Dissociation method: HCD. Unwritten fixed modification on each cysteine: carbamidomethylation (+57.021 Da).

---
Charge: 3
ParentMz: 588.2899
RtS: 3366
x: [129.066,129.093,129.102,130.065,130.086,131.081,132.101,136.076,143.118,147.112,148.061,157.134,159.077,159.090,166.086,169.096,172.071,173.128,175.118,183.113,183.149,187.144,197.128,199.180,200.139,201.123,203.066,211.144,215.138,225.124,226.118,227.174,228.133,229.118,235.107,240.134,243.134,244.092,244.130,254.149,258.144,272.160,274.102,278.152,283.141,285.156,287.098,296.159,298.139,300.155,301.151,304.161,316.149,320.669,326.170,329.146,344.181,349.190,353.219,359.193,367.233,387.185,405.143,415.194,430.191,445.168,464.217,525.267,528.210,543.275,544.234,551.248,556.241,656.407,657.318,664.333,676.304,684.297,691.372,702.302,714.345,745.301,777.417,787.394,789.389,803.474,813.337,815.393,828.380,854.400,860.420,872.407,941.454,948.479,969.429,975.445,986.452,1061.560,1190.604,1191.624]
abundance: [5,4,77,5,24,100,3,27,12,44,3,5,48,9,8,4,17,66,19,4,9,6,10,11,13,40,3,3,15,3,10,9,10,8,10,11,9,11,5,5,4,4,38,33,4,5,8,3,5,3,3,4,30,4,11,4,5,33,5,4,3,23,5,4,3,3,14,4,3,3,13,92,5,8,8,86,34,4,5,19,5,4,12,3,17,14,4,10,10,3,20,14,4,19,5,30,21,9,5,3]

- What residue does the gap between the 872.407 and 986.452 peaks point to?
  Measured gap 114.045 versus residue mass 114.043: a match to asparagine (N).

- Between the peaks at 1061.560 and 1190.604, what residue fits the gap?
  The gap equals 129.044 and corresponds to glutamate (E), which has a residue mass of 129.043.

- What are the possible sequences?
    SANGDKEIGNIISDAMK - very strong

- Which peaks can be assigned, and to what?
  - a2, 131.08
- y5, 551.25
- y6, 664.33
- y1-H2O, 129.10
- int IS-CO, 173.13
- b2, 159.08
- y1, 147.11
- int IS, 201.12
- int SDA, 274.10
- y2, 278.15
- y3, 349.19
- int ISD, 316.15
- y1-NH3, 130.09
- int ISDA, 387.19
- b10, 986.45
- y9, 948.48
- b7, 702.30
- int NG, 172.07
- int EI-CO, 215.14
- b9, 872.41
- y4, 464.22
- int NI-CO, 200.14
- y7, 777.42
- int II-CO, 199.18
- int KE-H2O, 240.13
- int NI, 228.13
- b8, 815.39
- y10, 1061.56
- int EI, 243.13
- int II, 227.17
- int NGD, 287.10
- b6-NH3, 556.24
- int IGN, 285.16
- int ISD-H2O, 298.14
- b10-NH3, 969.43
- int DK, 244.13
- y11, 1190.60
- int SDAM, 405.14
- b7-H2O, 684.30
- int IS-H2O, 183.11
- int KE, 258.14
- int NGDK, 415.19
- int GDK, 301.15
- int GDKE, 430.19
- b5, 445.17
- int EI-H2O, 225.12
- b9-H2O, 854.40
- int EIG, 300.16
- int SD, 203.07
- a8, 787.39

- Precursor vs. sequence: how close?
  The calculated m/z comes out at 588.2928, for an error of -5.0 ppm.

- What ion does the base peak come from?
  Identity of m/z 131.081: a2 - the first 2 residues (SA), charge 1+, minus CO.

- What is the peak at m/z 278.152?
  m/z 278.152 corresponds to y2, i.e. the last 2 residues (MK), charge 1+.